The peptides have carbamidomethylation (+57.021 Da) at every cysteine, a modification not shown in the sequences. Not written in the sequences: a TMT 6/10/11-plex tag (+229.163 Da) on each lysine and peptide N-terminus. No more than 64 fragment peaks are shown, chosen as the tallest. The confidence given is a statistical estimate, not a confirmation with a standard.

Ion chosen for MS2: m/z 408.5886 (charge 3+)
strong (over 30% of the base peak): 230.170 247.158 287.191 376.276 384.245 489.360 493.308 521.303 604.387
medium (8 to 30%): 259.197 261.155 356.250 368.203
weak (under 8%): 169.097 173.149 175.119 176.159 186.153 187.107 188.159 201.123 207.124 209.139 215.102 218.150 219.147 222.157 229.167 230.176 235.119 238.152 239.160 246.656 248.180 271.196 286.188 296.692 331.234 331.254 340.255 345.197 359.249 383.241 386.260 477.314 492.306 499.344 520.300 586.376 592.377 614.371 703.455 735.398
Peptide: GPHVDIK, low, 55%; else GPHVDLK, low, 40%
The sequence fits with Ile and with Leu.
Matched peaks (top candidate):
287.191 b1
384.245 b2
493.308 a3
489.360 y2
521.303 b3
376.276 y1
604.387 y3
230.170 tag ion
261.155 b3++
368.203 b5++
356.250 a2
259.197 a1
703.455 y4
207.124 internal-PH-CO
735.398 b5
235.119 internal-PH
586.376 y3-H2O
215.102 internal-VD
187.107 internal-VD-CO
359.249 y1-NH3

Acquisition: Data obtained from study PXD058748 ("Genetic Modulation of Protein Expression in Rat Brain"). The sample analysed here came from Rattus norvegicus. The sample: material: whole brain. The proteins had been digested by trypsin. Instrument and fragmentation method: Orbitrap Fusion, HCD.